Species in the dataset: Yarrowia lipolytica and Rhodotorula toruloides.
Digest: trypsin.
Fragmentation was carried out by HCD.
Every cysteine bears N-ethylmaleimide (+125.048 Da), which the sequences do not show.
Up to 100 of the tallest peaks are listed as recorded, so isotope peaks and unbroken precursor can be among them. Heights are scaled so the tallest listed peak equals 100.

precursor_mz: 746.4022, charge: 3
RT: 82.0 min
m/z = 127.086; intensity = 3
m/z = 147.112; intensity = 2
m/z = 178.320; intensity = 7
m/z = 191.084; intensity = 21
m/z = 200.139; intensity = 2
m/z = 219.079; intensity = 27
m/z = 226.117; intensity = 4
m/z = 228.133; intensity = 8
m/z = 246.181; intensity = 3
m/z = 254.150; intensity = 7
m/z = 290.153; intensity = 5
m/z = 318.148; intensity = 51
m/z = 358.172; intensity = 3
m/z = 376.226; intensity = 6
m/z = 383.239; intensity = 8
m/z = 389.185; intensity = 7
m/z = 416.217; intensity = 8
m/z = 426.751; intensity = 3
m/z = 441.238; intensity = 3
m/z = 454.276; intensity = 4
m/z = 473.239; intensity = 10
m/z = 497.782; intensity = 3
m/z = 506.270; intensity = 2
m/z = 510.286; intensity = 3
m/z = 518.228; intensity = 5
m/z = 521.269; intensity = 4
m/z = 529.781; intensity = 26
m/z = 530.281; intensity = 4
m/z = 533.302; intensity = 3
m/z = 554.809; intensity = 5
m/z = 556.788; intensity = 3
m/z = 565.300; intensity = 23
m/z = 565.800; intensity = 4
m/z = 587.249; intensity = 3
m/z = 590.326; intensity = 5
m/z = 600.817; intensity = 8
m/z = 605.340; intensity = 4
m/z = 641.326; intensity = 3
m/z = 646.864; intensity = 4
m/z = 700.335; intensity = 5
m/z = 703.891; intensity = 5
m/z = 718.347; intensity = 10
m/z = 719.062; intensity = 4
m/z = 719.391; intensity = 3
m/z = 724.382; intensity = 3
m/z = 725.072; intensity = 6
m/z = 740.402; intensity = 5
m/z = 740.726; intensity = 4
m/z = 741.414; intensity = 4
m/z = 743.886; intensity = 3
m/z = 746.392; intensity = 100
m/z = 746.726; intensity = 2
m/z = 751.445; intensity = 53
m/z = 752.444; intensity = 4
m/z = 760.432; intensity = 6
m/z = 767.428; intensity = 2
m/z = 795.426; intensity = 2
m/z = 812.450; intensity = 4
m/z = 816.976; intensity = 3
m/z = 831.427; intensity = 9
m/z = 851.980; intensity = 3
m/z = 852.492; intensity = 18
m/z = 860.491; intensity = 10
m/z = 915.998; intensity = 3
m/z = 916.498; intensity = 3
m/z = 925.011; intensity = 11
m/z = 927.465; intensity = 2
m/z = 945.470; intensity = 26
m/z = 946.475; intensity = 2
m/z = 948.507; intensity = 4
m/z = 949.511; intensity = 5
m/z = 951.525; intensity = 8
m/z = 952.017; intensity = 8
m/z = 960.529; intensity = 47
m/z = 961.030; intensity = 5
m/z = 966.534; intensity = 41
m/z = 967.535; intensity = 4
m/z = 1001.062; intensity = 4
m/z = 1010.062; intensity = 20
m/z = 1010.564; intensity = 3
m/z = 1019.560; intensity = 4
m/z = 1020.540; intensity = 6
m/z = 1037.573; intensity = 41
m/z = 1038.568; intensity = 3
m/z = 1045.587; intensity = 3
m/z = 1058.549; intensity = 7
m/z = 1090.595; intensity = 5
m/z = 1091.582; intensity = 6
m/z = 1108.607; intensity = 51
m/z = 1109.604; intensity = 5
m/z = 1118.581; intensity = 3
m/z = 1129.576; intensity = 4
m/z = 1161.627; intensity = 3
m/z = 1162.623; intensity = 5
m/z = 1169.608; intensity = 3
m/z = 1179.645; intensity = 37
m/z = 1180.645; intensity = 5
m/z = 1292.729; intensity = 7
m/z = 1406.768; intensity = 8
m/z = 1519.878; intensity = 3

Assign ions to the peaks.
y1+ +K 147.112
y2+ +V 246.181
y3+ +H 383.239
y4+ +A 454.276
y7+ +PSL 751.445
y7++ 376.226
y8+ +T 852.492
y8++ 426.751
y9+ +N 966.534
y10+ +A 1037.573
y11+ +A 1108.607
y11++ 554.809
y12+ +A 1179.645
y12++ 590.326
y13+ +L 1292.729
y13++ 646.864
y14+ +N 1406.768
y14++ 703.891
y15++ +L 760.432
y16++ +L 816.976
y17++ +S 860.491
y18++ +E 925.011
y19++ +A 960.529
y20++ +V 1010.062
y21++ +A 1045.587
b2+ +M(ox)A 219.079
b3+ +V 318.148
b4+ +A 389.185
b5+ +E 518.228
b7+ +SL 718.347
b8+ +L 831.427
b9+ +N 945.470
b10+ +L 1058.549
y9-NH3+ 949.511
y10-H2O+ 1019.560
y10-NH3+ 1020.540
y10-H2O++ 510.286
y11-H2O+ 1090.595
y11-NH3+ 1091.582
y12-H2O+ 1161.627
y12-NH3+ 1162.623
y17-NH3++ 851.980
y18-H2O++ 915.998
y19-H2O++ 951.525
y20-H2O++ 1001.062
b3-CH4SO+ 254.150
b6-H2O+ 587.249
b7-H2O+ 700.335
b8-CH4SO+ 767.428
b9-H2O+ 927.465
a2+ 191.084
a3+ 290.153
prec-CH4SO+++ 725.072
prec-H2O+++ 740.402
prec-NH3+++ 740.726
int. LN-CO 200.139
int. LN 228.133
int. AANT 358.172
int. PSLAH 506.270
int. PSLAHV 605.340
y7+ 13C 752.444
y18-H2O++ 13C 916.498
b9+ 13C 946.475
y19++ 13C 961.030
y9+ 13C 967.535
y20++ 13C 1010.564
y10+ 13C 1038.568
y11+ 13C 1109.604
y12+ 13C 1180.645

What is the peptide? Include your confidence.
M(ox)AVAESLLNLAAANTPSLAHVK [0.99]

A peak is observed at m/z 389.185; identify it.
The ion observed at m/z 389.185 is b4+. It represents the first 4 residues (MAVA), charge 1+.